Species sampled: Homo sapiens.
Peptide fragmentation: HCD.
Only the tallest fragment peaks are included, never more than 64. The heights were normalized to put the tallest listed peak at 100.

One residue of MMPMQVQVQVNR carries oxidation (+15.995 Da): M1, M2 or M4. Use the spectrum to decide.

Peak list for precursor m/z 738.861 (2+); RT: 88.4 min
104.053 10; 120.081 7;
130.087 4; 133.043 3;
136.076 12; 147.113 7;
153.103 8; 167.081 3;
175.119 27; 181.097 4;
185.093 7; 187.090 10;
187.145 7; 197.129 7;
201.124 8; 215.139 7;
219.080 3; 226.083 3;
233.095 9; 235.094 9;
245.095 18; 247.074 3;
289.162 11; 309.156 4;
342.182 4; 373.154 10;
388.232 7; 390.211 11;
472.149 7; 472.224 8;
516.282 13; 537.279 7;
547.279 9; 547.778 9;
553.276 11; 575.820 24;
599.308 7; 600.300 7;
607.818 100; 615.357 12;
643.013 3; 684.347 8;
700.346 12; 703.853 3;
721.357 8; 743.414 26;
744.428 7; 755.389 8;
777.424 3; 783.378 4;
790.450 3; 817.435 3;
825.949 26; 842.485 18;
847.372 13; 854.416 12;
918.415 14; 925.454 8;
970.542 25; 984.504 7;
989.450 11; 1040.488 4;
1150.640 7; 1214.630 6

The modified residue is M4: MMPM[Oxidation]QVQVQVNR. The assignment to M4 agrees with y10 2+ at 607.818 and y10 at 1214.630, while the assignment to M2 does not. M4 accounts for y10 2+ at 607.818 and y10 at 1214.630, which M1 cannot do.

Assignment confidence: 99%
Peak assignments:
104.053  M immonium
175.119  y1
235.094  a2
289.162  y2
373.154  internal PM[Oxidation]Q
388.232  y3
472.224  internal PM[Oxidation]QV
575.820  y10-CH4SO 2+
599.308  y10-NH3 2+
607.818  y10 2+
615.357  y5
743.414  y6
842.485  y7
970.542  y8
1150.640  y10-CH4SO
1214.630  y10